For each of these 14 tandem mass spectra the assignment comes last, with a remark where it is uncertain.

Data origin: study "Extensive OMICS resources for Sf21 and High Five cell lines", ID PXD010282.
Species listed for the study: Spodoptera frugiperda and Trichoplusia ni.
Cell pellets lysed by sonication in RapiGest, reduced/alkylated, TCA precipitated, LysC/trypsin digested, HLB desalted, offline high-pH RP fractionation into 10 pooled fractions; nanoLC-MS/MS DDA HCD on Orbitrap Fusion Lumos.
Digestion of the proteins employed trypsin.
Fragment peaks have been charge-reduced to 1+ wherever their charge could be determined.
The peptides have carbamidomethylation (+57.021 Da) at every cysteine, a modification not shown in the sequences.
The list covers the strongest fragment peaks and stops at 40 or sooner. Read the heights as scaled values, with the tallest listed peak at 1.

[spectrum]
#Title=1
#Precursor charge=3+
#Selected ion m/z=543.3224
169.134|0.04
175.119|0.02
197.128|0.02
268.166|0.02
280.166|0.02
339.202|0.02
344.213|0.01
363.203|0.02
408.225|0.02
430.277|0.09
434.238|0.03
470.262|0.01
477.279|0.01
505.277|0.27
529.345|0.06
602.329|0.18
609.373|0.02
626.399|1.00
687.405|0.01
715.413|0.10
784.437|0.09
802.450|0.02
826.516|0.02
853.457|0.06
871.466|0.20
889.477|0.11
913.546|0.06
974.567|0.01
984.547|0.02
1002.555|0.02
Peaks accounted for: {"169.134": "internal-PV-28", "175.119": "y1", "197.128": "internal-PV", "268.166": "internal-PVA", "339.202": "internal-PVAA", "363.203": "b4", "408.225": "internal-PPAAA", "430.277": "y4", "434.238": "b5", "477.279": "a6", "505.277": "b6", "529.345": "y5", "602.329": "b7", "609.373": "y6-17", "626.399": "y6", "715.413": "b8", "784.437": "b9-18", "802.450": "b9", "826.516": "y8", "871.466": "b10-18", "889.477": "b10", "913.546": "y9", "974.567": "a11", "984.547": "b11-18", "1002.555": "b11"}
Putative IDs:
1) PPPAAAPISSIPVAAIR | 99%

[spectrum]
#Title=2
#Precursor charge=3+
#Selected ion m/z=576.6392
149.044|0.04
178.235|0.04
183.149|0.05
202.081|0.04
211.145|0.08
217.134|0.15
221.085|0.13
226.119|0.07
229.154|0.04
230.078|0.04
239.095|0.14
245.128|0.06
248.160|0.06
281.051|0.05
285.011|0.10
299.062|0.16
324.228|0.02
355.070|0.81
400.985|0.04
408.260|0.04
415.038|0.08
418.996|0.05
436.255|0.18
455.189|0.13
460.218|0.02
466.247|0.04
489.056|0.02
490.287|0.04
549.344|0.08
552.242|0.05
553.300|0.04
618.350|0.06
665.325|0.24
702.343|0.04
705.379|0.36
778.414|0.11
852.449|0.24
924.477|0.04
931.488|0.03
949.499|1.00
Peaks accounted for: {"183.149": "internal-PL-28", "202.081": "a2", "211.145": "internal-PL", "217.134": "internal-PF-28", "226.119": "internal-PGA", "230.078": "b2", "245.128": "internal-PF", "248.160": "y2", "324.228": "internal-PLI", "436.255": "internal-PGAPL", "455.189": "b5", "460.218": "internal-PFSGA", "466.247": "y9-18^2+", "490.287": "y4", "549.344": "internal-PGAPLI", "552.242": "b6", "618.350": "y6", "665.325": "b7", "705.379": "y7", "778.414": "b8", "852.449": "y8", "931.488": "y9-18", "949.499": "y9"}
Putative IDs:
1) NDPGAPLIPFSGALETK picked at isotope +1 | 99%

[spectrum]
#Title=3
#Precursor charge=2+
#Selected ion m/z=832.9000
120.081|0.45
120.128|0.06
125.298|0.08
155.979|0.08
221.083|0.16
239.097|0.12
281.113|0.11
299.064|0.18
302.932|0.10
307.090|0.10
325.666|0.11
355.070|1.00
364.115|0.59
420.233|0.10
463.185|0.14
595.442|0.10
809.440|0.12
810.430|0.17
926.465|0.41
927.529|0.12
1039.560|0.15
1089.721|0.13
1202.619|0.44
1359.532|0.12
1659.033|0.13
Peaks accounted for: {"307.090": "b2", "364.115": "b3", "463.185": "b4", "926.465": "y8", "1039.560": "y9", "1202.619": "y10"}
Putative IDs:
1) (+27.99)-DYGVYLEDVGHTLR | 30%

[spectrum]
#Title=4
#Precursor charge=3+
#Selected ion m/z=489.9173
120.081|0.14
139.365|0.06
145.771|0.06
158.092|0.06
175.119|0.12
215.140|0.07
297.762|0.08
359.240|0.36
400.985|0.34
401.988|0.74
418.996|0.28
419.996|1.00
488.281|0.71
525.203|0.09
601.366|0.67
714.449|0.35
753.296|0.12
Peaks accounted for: {"120.081": "F immonium", "158.092": "y1-17", "175.119": "y1", "359.240": "y3", "488.281": "y4", "601.366": "y5", "714.449": "y6", "753.296": "b6"}
Putative IDs:
1) FFDDPMLLELAR picked at isotope +1 | 99%

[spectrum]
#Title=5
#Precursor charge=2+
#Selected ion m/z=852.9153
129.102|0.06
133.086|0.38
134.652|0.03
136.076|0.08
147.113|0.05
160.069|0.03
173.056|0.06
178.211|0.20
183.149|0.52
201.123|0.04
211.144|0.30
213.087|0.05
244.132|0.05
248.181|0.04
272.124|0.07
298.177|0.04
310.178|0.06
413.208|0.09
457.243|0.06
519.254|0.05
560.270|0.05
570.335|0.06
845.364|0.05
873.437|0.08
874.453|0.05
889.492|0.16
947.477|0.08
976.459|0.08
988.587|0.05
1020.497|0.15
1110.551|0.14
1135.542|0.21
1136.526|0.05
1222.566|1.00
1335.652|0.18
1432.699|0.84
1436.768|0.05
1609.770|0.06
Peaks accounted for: {"129.102": "y1-18", "136.076": "Y immonium", "147.113": "y1", "173.056": "b2", "183.149": "internal-PL-28", "201.123": "internal-LS", "211.144": "internal-PL", "244.132": "a3", "272.124": "b3", "298.177": "internal-PLS", "310.178": "y2", "457.243": "y3", "560.270": "internal-PLSDF", "570.335": "y4", "873.437": "y7", "1020.497": "y8", "1135.542": "y9", "1222.566": "y10", "1335.652": "y11", "1432.699": "y12"}
Putative IDs:
1) N(+0.98)GVPLSDFSSELFYK picked at isotope +1 | 90%

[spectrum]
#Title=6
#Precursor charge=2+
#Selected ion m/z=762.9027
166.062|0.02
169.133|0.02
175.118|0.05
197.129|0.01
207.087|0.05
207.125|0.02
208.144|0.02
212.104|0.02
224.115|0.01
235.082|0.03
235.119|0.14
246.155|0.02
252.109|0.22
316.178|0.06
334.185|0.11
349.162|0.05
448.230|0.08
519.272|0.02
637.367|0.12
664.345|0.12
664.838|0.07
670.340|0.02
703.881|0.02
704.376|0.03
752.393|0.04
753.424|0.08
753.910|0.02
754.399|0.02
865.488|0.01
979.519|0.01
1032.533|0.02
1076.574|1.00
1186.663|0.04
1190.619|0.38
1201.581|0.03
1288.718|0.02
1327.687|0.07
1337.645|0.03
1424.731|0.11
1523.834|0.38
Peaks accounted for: {"169.133": "a2", "175.118": "y1", "197.129": "b2", "207.125": "internal-PH-28", "212.104": "internal-NP", "224.115": "internal-HN-28", "235.119": "internal-PH", "252.109": "internal-HN", "316.178": "b3-18", "334.185": "b3", "349.162": "internal-PHN", "448.230": "b4", "637.367": "y5", "664.345": "y11^2+", "752.393": "y6", "754.399": "b7-18", "865.488": "y7", "979.519": "y8", "1076.574": "y9", "1190.619": "y10", "1327.687": "y11", "1424.731": "y12"}
Putative IDs:
1) VPHNPNIDTLTFR picked at isotope +1 | 99%

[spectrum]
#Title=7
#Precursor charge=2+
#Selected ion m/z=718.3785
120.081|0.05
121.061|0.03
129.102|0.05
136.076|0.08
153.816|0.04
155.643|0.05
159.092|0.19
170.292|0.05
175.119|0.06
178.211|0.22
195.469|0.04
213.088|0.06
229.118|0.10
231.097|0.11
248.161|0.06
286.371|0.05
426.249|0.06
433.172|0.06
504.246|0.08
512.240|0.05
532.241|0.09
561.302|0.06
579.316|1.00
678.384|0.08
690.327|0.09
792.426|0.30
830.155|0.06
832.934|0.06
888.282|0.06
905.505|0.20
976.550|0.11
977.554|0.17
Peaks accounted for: {"120.081": "F immonium", "129.102": "y1-18", "213.088": "internal-TE-18", "229.118": "b2", "231.097": "internal-TE", "248.161": "y2", "512.240": "b5-18", "561.302": "y5-18", "579.316": "y5", "678.384": "y6", "792.426": "y7", "905.505": "y8", "976.550": "y9", "977.554": "y9 iso1"}
Putative IDs:
1) LDTEALNVPSFTK picked at isotope +1 | 99%

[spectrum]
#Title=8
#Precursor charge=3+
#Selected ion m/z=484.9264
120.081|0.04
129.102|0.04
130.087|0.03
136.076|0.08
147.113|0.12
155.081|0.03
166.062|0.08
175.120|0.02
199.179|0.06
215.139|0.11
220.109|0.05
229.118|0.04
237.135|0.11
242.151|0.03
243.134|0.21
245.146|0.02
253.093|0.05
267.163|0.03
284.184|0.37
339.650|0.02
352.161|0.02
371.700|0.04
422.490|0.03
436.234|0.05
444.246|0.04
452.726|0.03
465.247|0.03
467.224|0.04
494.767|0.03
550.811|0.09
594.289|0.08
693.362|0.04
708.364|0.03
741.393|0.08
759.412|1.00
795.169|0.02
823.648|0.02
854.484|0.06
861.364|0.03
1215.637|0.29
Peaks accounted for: {"175.120": "y1", "229.118": "internal-DL", "237.135": "b2", "253.093": "internal-HD", "267.163": "y4^2+", "352.161": "b3", "371.700": "y6-17^2+", "465.247": "b4", "550.811": "y9^2+", "693.362": "b6", "741.393": "y6-18", "759.412": "y6", "1215.637": "y10"}
Putative IDs:
1) VHDLLDPETTRR picked at isotope +1 | 99%

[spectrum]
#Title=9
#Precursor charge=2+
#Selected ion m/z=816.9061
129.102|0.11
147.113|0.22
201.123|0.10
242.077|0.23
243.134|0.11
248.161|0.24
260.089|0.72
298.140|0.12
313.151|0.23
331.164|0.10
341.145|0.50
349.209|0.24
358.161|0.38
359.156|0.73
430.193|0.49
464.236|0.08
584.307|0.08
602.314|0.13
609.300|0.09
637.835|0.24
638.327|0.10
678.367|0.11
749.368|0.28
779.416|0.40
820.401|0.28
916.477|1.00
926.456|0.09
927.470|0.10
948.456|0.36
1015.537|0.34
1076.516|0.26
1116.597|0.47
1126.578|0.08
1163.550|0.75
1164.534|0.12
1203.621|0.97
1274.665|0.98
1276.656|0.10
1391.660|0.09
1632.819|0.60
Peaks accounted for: {"129.102": "y1-18", "147.113": "y1", "201.123": "internal-TV", "242.077": "b2-18", "248.161": "y2", "260.089": "b2", "331.164": "a3", "341.145": "b3-18", "349.209": "y3", "359.156": "b3", "430.193": "b4", "464.236": "y4", "602.314": "y11^2+", "637.835": "y12^2+", "678.367": "y6", "779.416": "y7", "916.477": "y8", "1015.537": "y9", "1116.597": "y10", "1203.621": "y11", "1274.665": "y12", "1632.819": "prec"}
Putative IDs:
1) (+43.01)-DTVASTVHTTIDTTK | 85%

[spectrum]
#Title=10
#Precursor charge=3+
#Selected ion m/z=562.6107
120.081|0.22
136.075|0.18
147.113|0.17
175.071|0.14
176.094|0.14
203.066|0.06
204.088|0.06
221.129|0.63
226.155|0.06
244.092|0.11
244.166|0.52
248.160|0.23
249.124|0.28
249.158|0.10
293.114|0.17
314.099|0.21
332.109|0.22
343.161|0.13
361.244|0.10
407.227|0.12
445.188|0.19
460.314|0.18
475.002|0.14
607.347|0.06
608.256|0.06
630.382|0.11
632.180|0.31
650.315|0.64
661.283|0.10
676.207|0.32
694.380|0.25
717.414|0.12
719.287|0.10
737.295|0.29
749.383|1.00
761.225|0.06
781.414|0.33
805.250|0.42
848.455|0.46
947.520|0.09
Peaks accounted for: {"136.075": "Y immonium", "147.113": "y1", "175.071": "a2", "203.066": "b2", "226.155": "y2-18", "244.092": "internal-NE", "244.166": "y2", "293.114": "internal-YE", "314.099": "b3-18", "332.109": "b3", "343.161": "internal-VNE", "407.227": "y3", "445.188": "b4", "608.256": "b5", "650.315": "y5", "719.287": "b6-18", "737.295": "b6", "749.383": "y6", "848.455": "y7", "947.520": "y8"}
Putative IDs:
1) DSELYEVVVNEYPK picked at isotope +2 | 99%

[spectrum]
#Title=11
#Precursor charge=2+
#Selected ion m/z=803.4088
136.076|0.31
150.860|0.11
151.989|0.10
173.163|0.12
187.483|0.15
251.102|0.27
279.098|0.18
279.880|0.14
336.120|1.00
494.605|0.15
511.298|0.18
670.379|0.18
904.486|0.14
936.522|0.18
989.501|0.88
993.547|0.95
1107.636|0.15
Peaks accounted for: {"136.076": "Y immonium", "251.102": "a2", "279.098": "b2", "336.120": "b3", "511.298": "y5", "936.522": "y9", "993.547": "y10"}
Putative IDs:
1) DYGYLGPSLQHAVGK picked at isotope +1 | 90%

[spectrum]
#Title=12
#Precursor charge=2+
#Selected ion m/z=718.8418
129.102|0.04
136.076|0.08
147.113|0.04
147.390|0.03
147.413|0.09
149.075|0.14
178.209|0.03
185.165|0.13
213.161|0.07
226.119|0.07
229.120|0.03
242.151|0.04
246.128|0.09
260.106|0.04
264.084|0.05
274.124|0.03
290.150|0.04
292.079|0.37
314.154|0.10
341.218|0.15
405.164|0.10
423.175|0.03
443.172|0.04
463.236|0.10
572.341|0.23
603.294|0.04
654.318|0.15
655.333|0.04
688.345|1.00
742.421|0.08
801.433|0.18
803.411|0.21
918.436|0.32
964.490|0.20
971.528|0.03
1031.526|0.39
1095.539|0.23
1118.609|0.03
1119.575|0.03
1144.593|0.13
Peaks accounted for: {"129.102": "y1-18", "147.113": "y1", "264.084": "a2", "292.079": "b2", "405.164": "b3", "572.341": "y5", "803.411": "y7", "918.436": "y8", "1031.526": "y9"}
Putative IDs:
1) MCILDCAPQSLK picked at isotope +1 | 99%

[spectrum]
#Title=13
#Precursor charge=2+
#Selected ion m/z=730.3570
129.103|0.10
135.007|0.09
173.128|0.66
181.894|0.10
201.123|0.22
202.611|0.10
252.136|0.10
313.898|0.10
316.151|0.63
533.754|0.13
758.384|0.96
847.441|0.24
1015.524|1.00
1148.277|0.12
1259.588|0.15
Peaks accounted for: {"129.103": "y1-18", "173.128": "a2", "201.123": "b2", "316.151": "b3", "758.384": "y6-18", "847.441": "y7", "1015.524": "y9", "1259.588": "y11"}
Putative IDs:
1) SLDEPAAW(+15.99)DQLAK | 35%

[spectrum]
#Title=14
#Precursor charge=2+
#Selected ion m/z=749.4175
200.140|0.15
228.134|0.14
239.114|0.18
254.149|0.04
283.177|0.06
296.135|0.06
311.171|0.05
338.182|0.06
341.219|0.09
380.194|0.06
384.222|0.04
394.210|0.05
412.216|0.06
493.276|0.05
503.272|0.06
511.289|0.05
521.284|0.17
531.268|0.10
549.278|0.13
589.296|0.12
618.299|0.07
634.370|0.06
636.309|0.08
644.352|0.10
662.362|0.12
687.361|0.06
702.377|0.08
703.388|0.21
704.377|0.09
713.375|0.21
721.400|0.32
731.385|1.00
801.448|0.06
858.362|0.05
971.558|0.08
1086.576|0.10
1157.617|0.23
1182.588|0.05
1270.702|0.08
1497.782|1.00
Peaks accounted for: {"200.140": "a2", "228.134": "b2", "341.219": "b3", "589.296": "y6", "702.377": "y7", "801.448": "y8", "971.558": "y10", "1086.576": "y11", "1157.617": "y12", "1270.702": "y13"}
Putative IDs:
1) NLIAN(+0.98)GLVLAADGQK | 99%